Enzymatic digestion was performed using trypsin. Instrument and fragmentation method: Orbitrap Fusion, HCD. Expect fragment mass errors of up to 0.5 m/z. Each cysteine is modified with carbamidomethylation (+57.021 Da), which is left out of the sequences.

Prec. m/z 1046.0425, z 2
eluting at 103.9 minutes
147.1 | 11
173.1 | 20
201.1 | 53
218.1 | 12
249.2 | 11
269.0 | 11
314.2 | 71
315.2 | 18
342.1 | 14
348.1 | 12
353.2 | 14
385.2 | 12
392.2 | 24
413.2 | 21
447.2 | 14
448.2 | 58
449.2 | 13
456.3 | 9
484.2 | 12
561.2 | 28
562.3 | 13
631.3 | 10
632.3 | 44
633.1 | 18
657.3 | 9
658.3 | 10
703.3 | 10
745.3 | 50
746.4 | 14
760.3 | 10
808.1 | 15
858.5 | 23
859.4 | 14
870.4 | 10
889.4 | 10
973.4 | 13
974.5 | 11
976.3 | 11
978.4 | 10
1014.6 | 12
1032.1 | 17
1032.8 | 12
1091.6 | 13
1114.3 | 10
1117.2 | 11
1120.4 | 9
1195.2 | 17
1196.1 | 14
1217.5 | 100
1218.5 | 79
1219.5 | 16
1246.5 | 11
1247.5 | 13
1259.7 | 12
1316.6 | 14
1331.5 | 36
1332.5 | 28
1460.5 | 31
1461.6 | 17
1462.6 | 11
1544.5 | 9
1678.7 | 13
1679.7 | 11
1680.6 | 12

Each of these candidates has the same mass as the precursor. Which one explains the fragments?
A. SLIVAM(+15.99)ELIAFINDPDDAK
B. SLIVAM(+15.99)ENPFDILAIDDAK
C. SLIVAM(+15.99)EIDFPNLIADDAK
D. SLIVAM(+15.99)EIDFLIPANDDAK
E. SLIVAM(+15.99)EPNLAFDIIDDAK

SLIVAM(+15.99)ENPFDILAIDDAK (B). The b and y ion matches total 14 for A, 20 for B, 17 for C, 16 for D and 15 for E.

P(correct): 99%
Fragment annotation:
147.1 → y(1)
173.1 → a(2)
201.1 → b(2)
218.1 → y(2)
314.2 → b(3)
385.2 → a(4)
413.2 → b(4)
448.2 → y(4)
449.2 → y(4) M+1
456.3 → a(5)
484.2 → b(5)
561.2 → y(5)
562.3 → y(5) M+1
631.3 → b(6)
632.3 → y(6)
633.1 → y(6) M+1
657.3 → y(12)-H2O^2+
745.3 → y(7)
746.4 → y(7) M+1
760.3 → b(7)
858.5 → y(8)
859.4 → y(8) M+1
889.4 → y(16)^2+
973.4 → y(9)
1120.4 → y(10)
1217.5 → y(11)
1218.5 → y(11) M+1
1331.5 → y(12)
1332.5 → y(12) M+1
1460.5 → y(13)
1461.6 → y(13) M+1
1678.7 → y(15)
1679.7 → y(15) M+1